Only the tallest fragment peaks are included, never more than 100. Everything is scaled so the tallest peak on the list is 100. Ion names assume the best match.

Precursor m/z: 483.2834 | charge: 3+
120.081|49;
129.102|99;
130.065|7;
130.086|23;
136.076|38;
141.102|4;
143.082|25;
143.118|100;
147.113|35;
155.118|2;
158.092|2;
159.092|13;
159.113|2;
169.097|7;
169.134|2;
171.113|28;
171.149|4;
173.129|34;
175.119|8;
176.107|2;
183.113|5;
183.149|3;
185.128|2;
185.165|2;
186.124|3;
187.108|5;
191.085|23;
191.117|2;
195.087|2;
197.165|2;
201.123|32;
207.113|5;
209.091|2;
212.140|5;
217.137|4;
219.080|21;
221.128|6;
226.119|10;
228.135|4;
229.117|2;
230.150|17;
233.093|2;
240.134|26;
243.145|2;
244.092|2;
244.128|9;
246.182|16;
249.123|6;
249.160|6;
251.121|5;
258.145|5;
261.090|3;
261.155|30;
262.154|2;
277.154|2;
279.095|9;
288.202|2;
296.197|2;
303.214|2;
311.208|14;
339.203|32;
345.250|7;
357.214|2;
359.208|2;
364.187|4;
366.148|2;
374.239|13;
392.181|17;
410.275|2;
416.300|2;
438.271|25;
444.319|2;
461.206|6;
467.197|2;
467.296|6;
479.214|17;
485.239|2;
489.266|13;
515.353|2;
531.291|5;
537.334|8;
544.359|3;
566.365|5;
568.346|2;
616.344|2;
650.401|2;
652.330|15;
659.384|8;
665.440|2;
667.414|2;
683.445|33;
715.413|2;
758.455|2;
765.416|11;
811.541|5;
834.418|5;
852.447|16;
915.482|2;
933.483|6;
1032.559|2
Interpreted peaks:
  147.113 y1 +K
  246.182 y2 +V
  345.250 y3 +V
  173.129 y3++
  444.319 y4 +V
  515.353 y5 +A
  683.445 y7 +PA
  811.541 y8 +K
  171.113 b2 +AV
  258.145 b3 +S
  933.483 b9
  129.102 y1-H2O
  130.086 y1-NH3
  240.134 b3-H2O
  915.482 b9-H2O
  143.118 a2
  230.150 a3
  339.203 internal PAAV
  366.148 internal SMF
  438.271 internal PAAVV
  467.197 internal SMFT
  120.081 imm F
Peptide call: AVSMFTKPAAVVVK - 99%
Monoisotopic mass: 1446.8269 Da
Mass error: +1.0 ppm
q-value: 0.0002
Residues whose order the peaks leave open: A1-V2, M4-T6, P8-A9

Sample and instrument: The analysed material came from Treponema denticola ATCC 35405. Sample conditions: strain: ATCC 35405. The digesting enzyme was trypsin. Run on Q Exactive.